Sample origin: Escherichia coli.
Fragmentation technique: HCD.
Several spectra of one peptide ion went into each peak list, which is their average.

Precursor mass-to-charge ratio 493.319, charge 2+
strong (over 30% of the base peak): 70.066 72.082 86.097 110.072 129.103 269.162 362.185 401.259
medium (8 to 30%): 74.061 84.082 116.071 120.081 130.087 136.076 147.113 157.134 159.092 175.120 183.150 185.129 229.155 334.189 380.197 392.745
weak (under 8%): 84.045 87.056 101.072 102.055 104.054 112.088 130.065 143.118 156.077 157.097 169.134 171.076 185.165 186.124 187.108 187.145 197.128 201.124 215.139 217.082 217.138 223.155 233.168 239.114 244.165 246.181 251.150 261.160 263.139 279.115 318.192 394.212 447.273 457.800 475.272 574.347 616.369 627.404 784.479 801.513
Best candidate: ALPLLFRR
P(correct): 0.90
Elemental formula: C47H80N14O9
Calculated mass: 984.6233 Da
Share of listed intensity explained: 43%
Bonds covered: 3 of 7
Source protein: Motility protein A (motA, P09348)
Residues the ladder does not order: P3-R7
Matched peaks: imm. P (70.066); imm. L/I (86.097); imm. R-NH3 (112.088); imm. F (120.081); a2 (157.134); y1 (175.120); b2 (185.129); int. LF-CO (233.168); int. LF (261.160); y6-NH3(2+) (392.745); y6(2+) (401.259); y7(2+) (457.800); y4-NH3 (574.347); int. PLLFR (627.404); y6-NH3 (784.479); y6 (801.513)